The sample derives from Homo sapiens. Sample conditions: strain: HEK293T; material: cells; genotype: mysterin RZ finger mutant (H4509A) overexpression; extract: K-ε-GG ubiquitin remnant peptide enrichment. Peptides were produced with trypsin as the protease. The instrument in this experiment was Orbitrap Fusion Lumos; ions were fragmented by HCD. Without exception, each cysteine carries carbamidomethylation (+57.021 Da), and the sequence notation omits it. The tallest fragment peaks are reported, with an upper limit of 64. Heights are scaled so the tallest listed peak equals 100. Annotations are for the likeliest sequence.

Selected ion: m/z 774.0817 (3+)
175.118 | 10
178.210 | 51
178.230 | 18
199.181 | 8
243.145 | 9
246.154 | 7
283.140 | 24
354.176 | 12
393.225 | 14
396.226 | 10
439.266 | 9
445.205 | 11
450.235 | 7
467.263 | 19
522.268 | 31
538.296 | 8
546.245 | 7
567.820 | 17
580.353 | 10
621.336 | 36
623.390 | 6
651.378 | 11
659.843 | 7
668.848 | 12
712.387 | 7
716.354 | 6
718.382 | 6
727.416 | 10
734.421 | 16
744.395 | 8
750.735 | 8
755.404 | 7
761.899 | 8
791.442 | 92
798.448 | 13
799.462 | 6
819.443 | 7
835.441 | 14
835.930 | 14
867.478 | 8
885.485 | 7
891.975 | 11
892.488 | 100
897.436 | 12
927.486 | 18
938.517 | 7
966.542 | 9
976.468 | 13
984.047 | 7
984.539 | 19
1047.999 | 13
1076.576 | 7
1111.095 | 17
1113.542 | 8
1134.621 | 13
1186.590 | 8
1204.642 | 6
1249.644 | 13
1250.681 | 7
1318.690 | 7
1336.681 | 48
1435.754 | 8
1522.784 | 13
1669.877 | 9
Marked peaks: y1+ (175.118), y2+ (246.154), y3+ (393.225), y4+ (522.268), y5+ (621.336), y6+ (734.421), y7+ (791.442), y7++ (396.226), y8+ (892.488), y9+ (1134.621), y9++ (567.820), y10+ (1249.644), y11+ (1336.681), y11++ (668.848), y12+ (1435.754), y12++ (718.382), y13+ (1522.784), y13++ (761.899), y14+ (1669.877), y14++ (835.441), y15++ (891.975), y16++ (927.486), y17++ (984.047), y19++ (1076.576), b4+ (354.176), b5+ (467.263), b6+ (538.296), b7+ (651.378), b8+ (798.448), b9+ (885.485), b10+ (984.539), b12+ (1186.590), y11-H2O+ (1318.690), y11-H2O++ (659.843), b5-NH3+ (450.235), b9-H2O+ (867.478), b10-H2O+ (966.542), a5+ (439.266), a7+ (623.390), int PGQ (283.140), int SDK[+114.0429] (445.205)
Top hit: APGQLALFSVSDK[+114.0429]TGLVEFAR
Probability correct: 0.99
Elemental formula: C104H166N28O32 | Monoisotopic mass: 2319.2223 Da | Share of listed intensity explained: 73% | Bonds covered: 18 of 20 | Order not fixed by the main ion series: A1-P2, G3-Q4